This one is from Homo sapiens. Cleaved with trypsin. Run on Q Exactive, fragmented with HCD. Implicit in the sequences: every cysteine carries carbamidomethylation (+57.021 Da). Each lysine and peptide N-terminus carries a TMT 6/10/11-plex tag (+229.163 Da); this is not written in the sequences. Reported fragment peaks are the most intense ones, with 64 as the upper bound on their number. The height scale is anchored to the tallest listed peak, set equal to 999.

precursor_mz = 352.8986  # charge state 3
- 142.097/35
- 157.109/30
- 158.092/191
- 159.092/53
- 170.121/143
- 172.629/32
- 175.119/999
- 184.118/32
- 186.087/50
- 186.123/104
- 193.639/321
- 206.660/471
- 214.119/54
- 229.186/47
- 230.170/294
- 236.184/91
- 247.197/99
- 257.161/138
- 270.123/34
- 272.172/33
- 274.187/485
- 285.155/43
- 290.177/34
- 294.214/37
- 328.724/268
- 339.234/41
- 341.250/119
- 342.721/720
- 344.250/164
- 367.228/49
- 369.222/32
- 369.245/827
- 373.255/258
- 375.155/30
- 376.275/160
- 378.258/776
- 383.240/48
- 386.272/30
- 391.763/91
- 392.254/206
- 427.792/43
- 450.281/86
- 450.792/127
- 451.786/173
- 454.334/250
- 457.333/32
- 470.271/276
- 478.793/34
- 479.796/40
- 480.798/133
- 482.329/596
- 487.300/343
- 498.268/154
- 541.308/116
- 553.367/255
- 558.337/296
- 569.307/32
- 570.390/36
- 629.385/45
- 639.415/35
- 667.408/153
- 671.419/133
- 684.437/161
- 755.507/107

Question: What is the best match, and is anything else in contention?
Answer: RLANVVR
Match probability: 99%

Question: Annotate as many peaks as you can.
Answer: 175.119 (y1), 274.187 (y2), 373.255 (y3), 487.300 (y4), 558.337 (y5), 671.419 (y6), 386.272 (b1), 193.639 (b1++), 570.390 (b3), 684.437 (b4), 342.721 (b4++), 392.254 (b5++), 157.109 (y1-H2O), 158.092 (y1-NH3), 257.161 (y2-NH3), 470.271 (y4-NH3), 541.308 (y5-NH3), 482.329 (b2-NH3), 553.367 (b3-NH3), 667.408 (b4-NH3), 186.087 (int. AN), 186.123 (int. NV-CO), 214.119 (int. NV), 285.155 (int. ANV), 230.170 (whole tag)

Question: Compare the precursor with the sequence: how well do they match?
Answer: Error -2.5 ppm vs. calculated m/z 352.8995.

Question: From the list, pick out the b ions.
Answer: b1, b3, b4 and b5.

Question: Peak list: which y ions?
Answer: y1, y2, y3, y4, y5 and y6.

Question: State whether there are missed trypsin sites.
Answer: missed=1; after R1.